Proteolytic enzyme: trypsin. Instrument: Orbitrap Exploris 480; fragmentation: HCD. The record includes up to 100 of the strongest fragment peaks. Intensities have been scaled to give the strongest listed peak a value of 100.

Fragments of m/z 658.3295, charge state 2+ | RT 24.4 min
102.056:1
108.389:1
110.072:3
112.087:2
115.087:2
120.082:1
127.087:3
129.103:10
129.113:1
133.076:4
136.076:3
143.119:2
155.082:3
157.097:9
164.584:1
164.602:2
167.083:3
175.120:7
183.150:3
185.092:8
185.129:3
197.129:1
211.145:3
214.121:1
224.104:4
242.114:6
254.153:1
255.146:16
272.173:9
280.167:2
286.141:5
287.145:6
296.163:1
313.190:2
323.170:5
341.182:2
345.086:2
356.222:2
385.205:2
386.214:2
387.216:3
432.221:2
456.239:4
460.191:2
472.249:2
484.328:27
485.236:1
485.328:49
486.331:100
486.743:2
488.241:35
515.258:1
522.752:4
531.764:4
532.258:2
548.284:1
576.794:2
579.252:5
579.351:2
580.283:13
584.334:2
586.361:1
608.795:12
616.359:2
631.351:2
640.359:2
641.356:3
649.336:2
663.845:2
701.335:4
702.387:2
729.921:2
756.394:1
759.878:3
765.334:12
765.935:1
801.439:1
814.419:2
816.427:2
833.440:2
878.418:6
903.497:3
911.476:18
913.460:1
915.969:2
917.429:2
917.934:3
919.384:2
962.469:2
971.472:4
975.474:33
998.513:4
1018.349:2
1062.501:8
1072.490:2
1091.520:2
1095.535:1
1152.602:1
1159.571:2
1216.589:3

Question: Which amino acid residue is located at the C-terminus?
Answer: Arginine [R].

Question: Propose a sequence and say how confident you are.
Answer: VGPSPLWM(ox)QER (prob. 0.99)

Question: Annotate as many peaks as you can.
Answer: y(1) = 175.120; y(3) = 432.221; y(4) = 579.252; y(5) = 765.334; y(6) = 878.418; y(7) = 975.474; y(7) 2+ = 488.241; y(8) = 1062.501; y(8) 2+ = 531.764; y(9) = 1159.571; y(9) 2+ = 580.283; y(10) = 1216.589; y(10) 2+ = 608.795; b(2) = 157.097; b(3) = 254.153; b(4) = 341.182; y(4)-CH4SO = 515.258; y(5)-CH4SO = 701.335; y(6)-CH4SO = 814.419; y(7)-CH4SO = 911.476; y(7)-CH4SO 2+ = 456.239; y(8)-CH4SO = 998.513; y(8)-H2O 2+ = 522.752; y(9)-CH4SO 2+ = 548.284; y(10)-CH4SO 2+ = 576.794; b(4)-H2O = 323.170; a(2) = 129.103; a(4) = 313.190; internal-GPS-H2O = 224.104; internal-GPS = 242.114; immonium E = 102.056; immonium R-NH3 = 112.087; immonium R = 129.113

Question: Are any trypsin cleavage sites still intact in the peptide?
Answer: The peptide contains none.

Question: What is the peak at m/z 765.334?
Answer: m/z 765.334 is y(5): the last 5 residues (WMQER), charge 1+.

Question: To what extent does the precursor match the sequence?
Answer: m/z (calc) = 658.3268; error = +4.1 ppm.

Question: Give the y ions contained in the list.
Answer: y1, y3, y4, y5, y6, y7, y8, y9 and y10.